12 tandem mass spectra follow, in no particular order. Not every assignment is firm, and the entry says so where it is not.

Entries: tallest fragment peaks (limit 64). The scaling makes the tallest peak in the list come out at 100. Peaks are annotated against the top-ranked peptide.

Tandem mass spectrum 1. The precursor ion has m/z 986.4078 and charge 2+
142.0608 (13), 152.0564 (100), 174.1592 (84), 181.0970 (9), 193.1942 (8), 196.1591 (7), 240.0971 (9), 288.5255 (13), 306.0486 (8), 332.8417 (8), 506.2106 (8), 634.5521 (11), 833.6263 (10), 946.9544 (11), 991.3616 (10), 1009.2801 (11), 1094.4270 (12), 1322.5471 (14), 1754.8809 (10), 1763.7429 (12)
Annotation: 506.2106 -> y4, 1094.4270 -> y9, 1322.5471 -> y11 +DL
Matches:
  ETYQQDLDDMNLDDEK | 60%

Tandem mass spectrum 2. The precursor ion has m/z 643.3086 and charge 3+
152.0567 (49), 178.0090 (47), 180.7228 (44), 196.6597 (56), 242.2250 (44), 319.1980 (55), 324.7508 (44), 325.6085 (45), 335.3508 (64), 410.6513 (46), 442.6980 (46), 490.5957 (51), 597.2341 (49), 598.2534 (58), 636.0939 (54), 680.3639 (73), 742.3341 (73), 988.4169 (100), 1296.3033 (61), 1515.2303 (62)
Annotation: 319.1980 -> y3 +TAK, 680.3639 -> y6 +DFV, 742.3341 -> b7, 988.4169 -> b9 +MD
Matches:
  KPTADDNMDFLDFVTAK | 90%
Organism: Caenorhabditis elegans
Order not fixed by the main ion series: K1-N7, M8-D9, F10-L11, D12-V14, T15-K17

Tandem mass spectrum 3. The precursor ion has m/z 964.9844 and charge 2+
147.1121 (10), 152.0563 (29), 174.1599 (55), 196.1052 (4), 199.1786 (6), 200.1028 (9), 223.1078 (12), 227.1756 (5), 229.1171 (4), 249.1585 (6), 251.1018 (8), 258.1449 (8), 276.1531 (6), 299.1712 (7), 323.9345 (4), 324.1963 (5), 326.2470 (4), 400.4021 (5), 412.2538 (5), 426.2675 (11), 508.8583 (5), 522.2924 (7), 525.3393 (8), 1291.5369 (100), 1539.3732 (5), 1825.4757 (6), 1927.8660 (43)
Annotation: 147.1121 -> y1 +K, 1291.5369 -> y11, 227.1756 -> b2 +LL, 426.2675 -> b4 +AQ, 525.3393 -> b5 +V, 199.1786 -> a2, 299.1712 -> internal AQV, 412.2538 -> internal LAQV
Matches:
  LLAQVIPDADDQEWSTK | 90%
Organism: Caenorhabditis elegans
Order not fixed by the main ion series: A3-Q4, P7-T16

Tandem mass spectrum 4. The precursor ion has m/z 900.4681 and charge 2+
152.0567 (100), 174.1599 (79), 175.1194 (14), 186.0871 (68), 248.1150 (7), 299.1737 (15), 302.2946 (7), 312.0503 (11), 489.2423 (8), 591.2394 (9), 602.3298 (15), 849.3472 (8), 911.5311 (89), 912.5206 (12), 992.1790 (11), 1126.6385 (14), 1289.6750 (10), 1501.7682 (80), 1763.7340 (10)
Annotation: 175.1194 -> y1 +R, 489.2423 -> y4 +NAE, 602.3298 -> y5 +L, 911.5311 -> y8 +PIV, 1126.6385 -> y10 +SQ, 1289.6750 -> y11 +Y, 1501.7682 -> y13 +PD, 186.0871 -> b2 +GQ, 299.1737 -> b3 +L, 591.2394 -> internal PDYSQ
Matches:
  GQLPDYSQPIVLNAER | 99%
Organism: Caenorhabditis elegans
Order not fixed by the main ion series: G1-Q2, P4-D5, S7-Q8, P9-V11, N13-E15

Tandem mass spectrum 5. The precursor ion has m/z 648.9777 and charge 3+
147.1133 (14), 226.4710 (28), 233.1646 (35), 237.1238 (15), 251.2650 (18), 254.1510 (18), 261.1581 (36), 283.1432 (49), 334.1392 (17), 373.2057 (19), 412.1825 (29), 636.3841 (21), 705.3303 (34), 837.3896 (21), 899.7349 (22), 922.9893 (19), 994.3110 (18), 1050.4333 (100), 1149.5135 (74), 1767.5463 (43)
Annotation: 147.1133 -> y1 +K, 1050.4333 -> y9, 1149.5135 -> y10 +V, 705.3303 -> y12^2+ +FL, 837.3896 -> y14^2+ +TY, 373.2057 -> b4, 254.1510 -> b3-18, 233.1646 -> internal FL-28, 261.1581 -> internal FL
Matches:
  GTLTYFLVDDEGTRDDK | 90%
Organism: Caenorhabditis elegans
Order not fixed by the main ion series: G1-L3, F6-L7, D9-D16

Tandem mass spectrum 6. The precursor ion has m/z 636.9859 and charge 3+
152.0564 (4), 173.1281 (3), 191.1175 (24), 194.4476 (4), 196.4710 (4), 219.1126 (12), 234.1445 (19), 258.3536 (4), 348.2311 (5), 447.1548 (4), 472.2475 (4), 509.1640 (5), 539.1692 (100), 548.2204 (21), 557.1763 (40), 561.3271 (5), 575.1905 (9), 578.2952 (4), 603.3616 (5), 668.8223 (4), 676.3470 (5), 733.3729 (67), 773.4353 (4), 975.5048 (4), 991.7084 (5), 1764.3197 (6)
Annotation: 234.1445 -> y2 +SK, 561.3271 -> y5 +DVI, 676.3470 -> y6 +D, 733.3729 -> y7 +G, 975.5048 -> y9 +EI, 219.1126 -> b2 +AF, 603.3616 -> b6, 472.2475 -> b5-18, 191.1175 -> a2
Matches:
  AFLSAIDSEEIGDDVISK | 90%
Organism: Caenorhabditis elegans
Order not fixed by the main ion series: A1-F2, L3-I6, D7-E9, E10-I11, D14-I16, S17-K18

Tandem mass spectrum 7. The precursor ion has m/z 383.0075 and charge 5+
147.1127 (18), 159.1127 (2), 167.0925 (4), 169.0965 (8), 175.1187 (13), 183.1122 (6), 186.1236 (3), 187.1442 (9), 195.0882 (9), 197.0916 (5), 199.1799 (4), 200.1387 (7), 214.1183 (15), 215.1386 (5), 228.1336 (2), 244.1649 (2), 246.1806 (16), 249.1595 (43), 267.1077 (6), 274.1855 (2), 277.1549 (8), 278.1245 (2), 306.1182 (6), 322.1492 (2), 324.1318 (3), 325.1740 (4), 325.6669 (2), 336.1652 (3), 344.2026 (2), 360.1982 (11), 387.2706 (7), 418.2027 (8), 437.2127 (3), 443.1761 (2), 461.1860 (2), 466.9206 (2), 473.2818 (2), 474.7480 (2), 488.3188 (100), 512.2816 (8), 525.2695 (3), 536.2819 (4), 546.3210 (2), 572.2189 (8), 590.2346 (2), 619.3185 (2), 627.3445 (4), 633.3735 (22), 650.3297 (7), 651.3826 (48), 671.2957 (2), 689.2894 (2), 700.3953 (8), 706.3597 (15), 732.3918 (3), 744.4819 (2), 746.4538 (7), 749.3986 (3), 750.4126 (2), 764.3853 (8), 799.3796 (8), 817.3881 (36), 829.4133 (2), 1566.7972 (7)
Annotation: 147.1127 -> y1 +K, 246.1806 -> y2 +V, 512.2816 -> y4 +HE, 325.1740 -> y5^2+ +H, 706.3597 -> y6 +G, 418.2027 -> y7^2+ +E, 474.7480 -> y8^2+ +I, 525.2695 -> y9^2+ +T, 466.9206 -> y12^3+ +HVL, 214.1183 -> b2 +VN, 650.3297 -> b6, 325.6669 -> b6^2+, 749.3986 -> b7 +V, 817.3881 -> y7-18, 1566.7972 -> y14-18, 197.0916 -> b2-17, 186.1236 -> a2, 306.1182 -> internal EGH-18, 324.1318 -> internal EGH, 437.2127 -> internal LEGH, 461.1860 -> internal EGHH
Matches:
  VNLEGHVLTIEGHHEVK | 99%
Organism: Caenorhabditis elegans
Order not fixed by the main ion series: V1-N2, L3-G5, H14-E15

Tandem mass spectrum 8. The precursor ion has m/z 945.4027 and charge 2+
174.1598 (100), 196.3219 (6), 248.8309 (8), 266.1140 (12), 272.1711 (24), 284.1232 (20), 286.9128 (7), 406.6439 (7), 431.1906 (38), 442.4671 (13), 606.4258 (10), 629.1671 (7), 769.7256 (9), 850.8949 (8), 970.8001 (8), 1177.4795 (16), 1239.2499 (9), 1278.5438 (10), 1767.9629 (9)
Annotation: 272.1711 -> y2 +PR, 1177.4795 -> y12, 1278.5438 -> y13 +T, 284.1232 -> b3-18, 431.1906 -> b4-18
Matches:
  (+42.01)-ATSFYTGGGEDGDGFNPR | 60%

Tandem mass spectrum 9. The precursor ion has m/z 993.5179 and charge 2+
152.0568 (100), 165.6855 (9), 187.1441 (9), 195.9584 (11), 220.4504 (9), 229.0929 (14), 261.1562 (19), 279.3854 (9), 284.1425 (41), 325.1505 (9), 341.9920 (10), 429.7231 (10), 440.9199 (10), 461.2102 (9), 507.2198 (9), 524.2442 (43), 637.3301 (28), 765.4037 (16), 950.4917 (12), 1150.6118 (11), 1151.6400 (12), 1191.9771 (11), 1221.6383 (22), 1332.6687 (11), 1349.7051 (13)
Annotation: 261.1562 -> y2 +NK, 950.4917 -> y8, 1150.6118 -> y10 +TV, 1349.7051 -> y12 +QA, 524.2442 -> b5, 637.3301 -> b6 +L, 1221.6383 -> b12, 1332.6687 -> y12-17, 507.2198 -> b5-17, 229.0929 -> internal NN
Matches:
  (-17.03)-QALNNLQATVNAYELVNK | 90%
Organism: Caenorhabditis elegans
Order not fixed by the main ion series: Q1-N5, Q7-A8, T9-V10, N11-A12, Y13-V16, N17-K18

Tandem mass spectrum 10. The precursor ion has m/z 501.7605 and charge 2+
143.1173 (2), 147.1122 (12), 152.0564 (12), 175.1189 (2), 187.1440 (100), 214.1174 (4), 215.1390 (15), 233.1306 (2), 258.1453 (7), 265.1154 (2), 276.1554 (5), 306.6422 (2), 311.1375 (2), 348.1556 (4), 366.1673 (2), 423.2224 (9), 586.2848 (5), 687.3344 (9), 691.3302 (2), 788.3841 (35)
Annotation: 147.1122 -> y1 +K, 276.1554 -> y2 +E, 423.2224 -> y3 +F, 586.2848 -> y4 +Y, 687.3344 -> y5 +T, 788.3841 -> y6 +T, 215.1390 -> b2 +TL, 258.1453 -> y2-18, 187.1440 -> a2, 311.1375 -> internal YF, 348.1556 -> internal TTY-18, 366.1673 -> internal TTY
Matches:
  TLTTYFEK | 99%
Organism: Caenorhabditis elegans
Order not fixed by the main ion series: T1-L2

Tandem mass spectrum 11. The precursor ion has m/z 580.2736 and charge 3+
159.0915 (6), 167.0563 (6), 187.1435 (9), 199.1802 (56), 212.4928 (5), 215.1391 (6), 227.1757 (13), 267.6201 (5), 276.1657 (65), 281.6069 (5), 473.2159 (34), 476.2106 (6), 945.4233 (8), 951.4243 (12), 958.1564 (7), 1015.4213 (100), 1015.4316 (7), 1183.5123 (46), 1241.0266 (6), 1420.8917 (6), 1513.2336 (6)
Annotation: 276.1657 -> y2 +TR, 1015.4213 -> y8, 1183.5123 -> y10 +PA, 227.1757 -> b2 +II, 951.4243 -> y8-64, 199.1802 -> a2
Matches:
  IIEEAPAPNM(+15.99)EHDTR | 90%
Organism: Caenorhabditis elegans
Order not fixed by the main ion series: E3-A5, P6-A7, P8-D13, T14-R15

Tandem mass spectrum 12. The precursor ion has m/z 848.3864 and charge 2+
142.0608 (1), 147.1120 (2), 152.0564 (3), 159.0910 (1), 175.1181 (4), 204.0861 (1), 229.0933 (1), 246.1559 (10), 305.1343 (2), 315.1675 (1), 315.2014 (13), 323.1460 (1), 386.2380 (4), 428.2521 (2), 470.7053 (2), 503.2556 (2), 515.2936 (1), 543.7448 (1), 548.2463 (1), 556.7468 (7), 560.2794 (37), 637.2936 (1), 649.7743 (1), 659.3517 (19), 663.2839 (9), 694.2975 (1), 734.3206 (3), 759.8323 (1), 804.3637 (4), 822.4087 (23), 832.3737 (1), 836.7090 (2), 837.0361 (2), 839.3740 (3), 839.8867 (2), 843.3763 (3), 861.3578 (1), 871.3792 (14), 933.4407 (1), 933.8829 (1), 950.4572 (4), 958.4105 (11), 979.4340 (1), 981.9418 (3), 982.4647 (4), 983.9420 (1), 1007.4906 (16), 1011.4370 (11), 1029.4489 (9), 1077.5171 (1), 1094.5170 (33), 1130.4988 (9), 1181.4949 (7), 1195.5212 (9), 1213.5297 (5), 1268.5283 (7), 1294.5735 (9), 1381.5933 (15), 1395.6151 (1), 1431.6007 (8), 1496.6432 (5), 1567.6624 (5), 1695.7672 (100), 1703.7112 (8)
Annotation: 147.1120 -> y1 +K, 315.2014 -> y3 +PA, 386.2380 -> y4 +A, 832.3737 -> y8, 979.4340 -> y9 +F, 1268.5283 -> y12 +SSD, 1496.6432 -> y14 +DL, 1567.6624 -> y15 +A, 315.1675 -> b3 +KAD, 428.2521 -> b4 +L, 1181.4949 -> b11, 1381.5933 -> b13 +EA, 933.4407 -> b9-18, 839.3740 -> precursor-18^2+, 839.8867 -> precursor-17^2+, 1695.7672 -> precursor
Matches:
  KADLSSDFSDDEAPAK | 90%
Organism: Caenorhabditis elegans
Order not fixed by the main ion series: S5-D7, S9-D11, P14-A15

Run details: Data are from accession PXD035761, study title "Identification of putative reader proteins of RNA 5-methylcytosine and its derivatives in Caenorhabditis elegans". Organism: Caenorhabditis elegans. Proteins were cut into peptides with trypsin. Mass spectrometer: Q Exactive. Where isotope peaks gave a fragment's charge, it was converted to its singly charged m/z.